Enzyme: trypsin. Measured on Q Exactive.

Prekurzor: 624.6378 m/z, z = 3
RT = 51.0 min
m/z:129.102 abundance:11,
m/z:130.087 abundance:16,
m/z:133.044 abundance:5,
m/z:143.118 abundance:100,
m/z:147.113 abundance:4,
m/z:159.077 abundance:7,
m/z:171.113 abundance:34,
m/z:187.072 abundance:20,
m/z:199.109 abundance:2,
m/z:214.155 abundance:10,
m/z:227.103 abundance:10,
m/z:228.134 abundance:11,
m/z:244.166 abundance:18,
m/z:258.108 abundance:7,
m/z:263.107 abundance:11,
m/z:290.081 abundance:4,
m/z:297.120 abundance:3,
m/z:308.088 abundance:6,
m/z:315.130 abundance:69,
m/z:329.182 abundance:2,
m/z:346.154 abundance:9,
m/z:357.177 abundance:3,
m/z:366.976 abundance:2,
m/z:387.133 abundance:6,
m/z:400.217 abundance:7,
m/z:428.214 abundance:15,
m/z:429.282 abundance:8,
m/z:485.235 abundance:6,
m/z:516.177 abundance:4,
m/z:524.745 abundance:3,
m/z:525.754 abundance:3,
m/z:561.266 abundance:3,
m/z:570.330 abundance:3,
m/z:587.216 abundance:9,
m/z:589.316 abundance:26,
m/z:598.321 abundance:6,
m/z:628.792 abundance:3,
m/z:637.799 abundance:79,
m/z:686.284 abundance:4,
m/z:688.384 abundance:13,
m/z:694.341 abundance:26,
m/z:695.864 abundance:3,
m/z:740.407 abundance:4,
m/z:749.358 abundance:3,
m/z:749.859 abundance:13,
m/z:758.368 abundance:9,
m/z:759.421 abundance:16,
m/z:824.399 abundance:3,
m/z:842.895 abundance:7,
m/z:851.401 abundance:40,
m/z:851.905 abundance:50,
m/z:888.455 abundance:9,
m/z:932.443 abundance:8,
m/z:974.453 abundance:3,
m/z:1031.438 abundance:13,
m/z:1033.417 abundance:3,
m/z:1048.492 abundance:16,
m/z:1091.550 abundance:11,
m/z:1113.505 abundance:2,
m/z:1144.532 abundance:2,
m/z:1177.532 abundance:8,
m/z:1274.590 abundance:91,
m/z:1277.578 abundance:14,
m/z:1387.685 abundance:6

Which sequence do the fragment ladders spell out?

Neutral precursor mass: 1870.892 Da, from m/z 624.6378 at charge 3+.

y series, C-terminal end first, starting from the mass of water plus a proton (19.018):
y1 147.113: +128.095 = K
y2 244.166: +97.053 = P
y4 429.282: +185.116 = maybe G + K; order not shown
y5 589.316: +160.034 = C(+57.02)
y6 688.384: +99.068 = V
y7 759.421: +71.037 = A
y8 888.455: +129.034 = E
y9 1048.492: +160.037 = C(+57.02)
y10 1177.532: +129.040 = E
y11 1274.590: +97.058 = P
y12 1387.685: +113.095 = L/I
Delta mass, final y ion to intact peptide (MH+): 484.21 = an open gap

b fragments, read from the N-terminus, starting with one proton (1.007):
b2 171.113: +170.106 = maybe A + V, or G + L/I; order not shown
b3 228.134: +57.021 = G
b4 357.177: +129.043 = E
b5 485.235: +128.058 = Q
b6 598.321: +113.086 = L/I

The steps fix <gap 170.106>GEQLPEC(cam)EAVC(cam)<gap 185.116>PK, where a mass stands for residues that they leave open. Each L may be isoleucine.

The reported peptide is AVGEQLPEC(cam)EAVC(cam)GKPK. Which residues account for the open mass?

AV accounts for the 170.106 gap (calc. 170.106).
GK accounts for the 185.116 gap (calc. 185.116).
Calculated mass 1870.892 Da; observed 1870.892 Da.

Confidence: near certain, 99%
Explained peaks: 129.102: y1-H2O | 130.087: y1-NH3 | 133.044: imm C(cam) | 143.118: a2 | 147.113: y1 | 159.077: int(GE-CO) | 171.113: b2 | 187.072: int(GE) | 199.109: int(PE-CO) | 227.103: int(PE) | 228.134: b3 | 244.166: y2 | 258.108: int(EQ) | 290.081: int(EC(cam)) | 297.120: int(GEQ-H2O) | 315.130: int(GEQ) | 329.182: a4 | 346.154: int(C(cam)GK) | 357.177: b4 | 387.133: int(PEC(cam)) | 428.214: int(GEQL) | 429.282: y4 | 485.235: b5 | 516.177: int(PEC(cam)E) | 524.745: y9²⁺ | 570.330: a6 | 587.216: int(PEC(cam)EA) | 589.316: y5 | 598.321: b6 | 628.792: y11-H2O²⁺ | 637.799: y11²⁺ | 686.284: int(PEC(cam)EAV) | 688.384: y6 | 694.341: y12²⁺ | 749.358: y13-H2O²⁺ | 749.859: y13-NH3²⁺ | 758.368: y13²⁺ | 759.421: y7 | 842.895: y15-NH3²⁺ | 851.401: y15²⁺ | 851.905: y15²⁺+i | 888.455: y8 | 1048.492: y9 | 1177.532: y10 | 1274.590: y11 | 1387.685: y12